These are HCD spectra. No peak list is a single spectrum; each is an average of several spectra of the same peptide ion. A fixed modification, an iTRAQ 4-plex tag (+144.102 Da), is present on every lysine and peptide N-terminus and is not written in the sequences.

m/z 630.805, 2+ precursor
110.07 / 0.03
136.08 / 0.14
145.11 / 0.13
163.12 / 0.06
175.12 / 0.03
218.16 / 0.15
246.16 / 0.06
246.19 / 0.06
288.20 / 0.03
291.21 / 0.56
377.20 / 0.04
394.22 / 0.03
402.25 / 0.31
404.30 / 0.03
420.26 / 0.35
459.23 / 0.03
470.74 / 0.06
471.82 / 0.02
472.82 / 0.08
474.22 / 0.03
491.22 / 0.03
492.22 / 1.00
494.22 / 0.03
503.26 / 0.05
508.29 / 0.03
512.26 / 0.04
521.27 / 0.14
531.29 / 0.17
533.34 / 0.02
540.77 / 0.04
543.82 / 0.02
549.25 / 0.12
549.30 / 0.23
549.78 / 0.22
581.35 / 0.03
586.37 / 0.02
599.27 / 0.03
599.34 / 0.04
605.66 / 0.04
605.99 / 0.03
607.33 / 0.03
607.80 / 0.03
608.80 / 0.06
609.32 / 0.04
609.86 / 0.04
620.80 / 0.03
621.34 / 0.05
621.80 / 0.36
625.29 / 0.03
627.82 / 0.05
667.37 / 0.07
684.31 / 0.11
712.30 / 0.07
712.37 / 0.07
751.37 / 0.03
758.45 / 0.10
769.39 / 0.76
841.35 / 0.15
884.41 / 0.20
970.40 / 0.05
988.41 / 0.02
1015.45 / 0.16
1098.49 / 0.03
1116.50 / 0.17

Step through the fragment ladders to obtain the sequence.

Precursor at m/z 630.805 and 2+, hence neutral mass 1259.595 Da.

y-ion ladder, read starting at the C-terminus, from H2O plus a proton (19.018):
y1 291.21: +272.19 = K(+144.10)
y2 420.26: +129.05 = E
y3 549.30: +129.04 = E
y4 712.37: +163.07 = Y
y5 769.39: +57.02 = G
y6 884.41: +115.02 = D
y7 1015.45: +131.04 = M
MH+ - last y ion: 245.15 = T with the terminal +144.10

For the b series, read from the N-terminus and start from a proton (1.007):
b1 246.16: +245.15 = T with the terminal +144.10
b2 377.20: +131.04 = M
b3 492.22: +115.02 = D
b4 549.25: +57.03 = G
b6 841.35: +292.10 = possibly E + Y
b7 970.40: +129.05 = E
The whole peptide (MH+ - H2O) lies 272.19 above the last b ion, matching K(+144.10)

So the match is TMDGYEEK, and its mass works out to 1259.595 Da.

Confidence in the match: secure
Marked peaks: 492.22 is b3 | 769.39 is y5 | 291.21 is y1 | 621.80 is precursor-H2O²⁺ | 420.26 is y2 | 402.25 is y2-H2O | 549.30 is y3 | 884.41 is y6 | 531.29 is y3-H2O | 1015.45 is y7 | 218.16 is a1 | 841.35 is b6 | 136.08 is imm. Y | 145.11 is intact tag | 549.25 is b4 | 712.37 is y4 | 246.16 is b1 | 970.40 is b7 | 377.20 is b2 | 474.22 is b3-H2O | 751.37 is y5-H2O